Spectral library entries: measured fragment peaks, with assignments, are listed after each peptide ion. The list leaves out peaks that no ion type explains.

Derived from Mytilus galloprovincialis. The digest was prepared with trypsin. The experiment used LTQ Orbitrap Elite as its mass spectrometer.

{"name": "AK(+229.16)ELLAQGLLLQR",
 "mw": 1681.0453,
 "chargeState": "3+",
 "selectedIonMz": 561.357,
 "ms2": [[175.12, 185, "y1"], [230.17, 263, "cleaved tag"], [257.12, 156, "int AQG"], [303.18, 152, "y2"], [429.30, 284, "b2"], [529.35, 290, "y4"], [558.35, 999, "b3"], [671.43, 429, "b4"], [699.45, 394, "y6"], [784.51, 146, "b5"], [810.48, 306, "y7-17"], [827.51, 231, "y7"], [898.54, 310, "y8"], [1011.64, 150, "y9"]]}
Confidence: 0.99